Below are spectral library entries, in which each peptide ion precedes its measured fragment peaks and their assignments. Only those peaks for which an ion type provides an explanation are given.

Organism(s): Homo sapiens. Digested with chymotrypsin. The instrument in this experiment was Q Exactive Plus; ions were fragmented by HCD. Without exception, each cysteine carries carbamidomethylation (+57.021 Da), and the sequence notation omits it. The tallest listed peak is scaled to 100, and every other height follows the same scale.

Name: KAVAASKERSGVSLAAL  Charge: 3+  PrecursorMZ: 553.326
763.934 | 46% b16++
728.417 | 100% b15++
719.411 | 12% b15-H2O++
692.899 | 55% b14++
683.893 | 16% b14-H2O++
636.358 | 38% b13++
627.350 | 16% b13-H2O++
592.842 | 8% b12++
441.282 | 11% b5
370.246 | 10% b4
299.208 | 8% b3
203.139 | 61% y2
200.139 | 7% b2
183.113 | 10% b2-NH3
132.102 | 86% y1
Confidence: confident

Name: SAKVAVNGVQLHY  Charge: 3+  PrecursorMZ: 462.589
830.417 | 14% y7
727.411 | 16% b8
716.368 | 23% y6
710.379 | 10% b8-NH3
659.349 | 10% y5
560.281 | 43% y4
556.346 | 33% b6
543.255 | 50% y4-NH3
542.272 | 30% y4-H2O
457.276 | 58% b5
432.222 | 26% y3
386.239 | 19% b4
379.207 | 23% internal QLH
368.229 | 13% b4-H2O
319.139 | 100% y2
301.129 | 11% y2-H2O
271.140 | 9% internal VNG
182.081 | 49% y1
159.076 | 21% b2
136.076 | 54% immonium Y
131.081 | 42% a2
110.071 | 78% immonium H
101.071 | 20% immonium Q
Confidence: confident